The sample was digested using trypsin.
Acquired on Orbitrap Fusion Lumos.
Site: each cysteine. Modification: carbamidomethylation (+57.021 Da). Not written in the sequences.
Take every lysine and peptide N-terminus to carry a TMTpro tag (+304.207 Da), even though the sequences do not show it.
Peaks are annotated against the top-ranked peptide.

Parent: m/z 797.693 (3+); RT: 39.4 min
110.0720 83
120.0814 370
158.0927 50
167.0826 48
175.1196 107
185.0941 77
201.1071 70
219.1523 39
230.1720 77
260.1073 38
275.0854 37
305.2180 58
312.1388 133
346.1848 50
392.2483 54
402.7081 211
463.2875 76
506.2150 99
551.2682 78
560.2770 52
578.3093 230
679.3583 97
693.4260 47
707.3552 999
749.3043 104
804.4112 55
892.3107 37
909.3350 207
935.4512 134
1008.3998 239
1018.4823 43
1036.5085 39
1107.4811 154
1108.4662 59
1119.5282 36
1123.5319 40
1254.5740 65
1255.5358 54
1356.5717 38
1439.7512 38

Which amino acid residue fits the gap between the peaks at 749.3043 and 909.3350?
The gap amounts to 160.0307; the matching residue is cysteine (C) with carbamidomethylation at residue mass 160.0306.

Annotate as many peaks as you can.
Imm-F = 120.0814, y1-NH3 = 158.0927, y1 = 175.1196, int. VC = 260.1073, whole tag = 305.2180, y3 = 346.1848, b1 = 392.2483, b2 = 463.2875, y4 = 506.2150, b3 = 578.3093, a4 = 679.3583, b4 = 707.3552, y6 = 749.3043, b5 = 804.4112, y7-NH3 = 892.3107, y7 = 909.3350, b6 = 935.4512, y8 = 1008.3998, b7-H2O = 1018.4823, b7 = 1036.5085, y9 = 1107.4811, b8-H2O = 1119.5282

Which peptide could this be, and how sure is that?
#1 SADEPMTTFVVCNECGNR, high, 90%

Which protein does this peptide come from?
Transcription elongation factor A protein 1 (Tcea1, P10711), residues 280 to 297.

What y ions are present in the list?
y1, y3, y4, y6, y7, y8 and y9.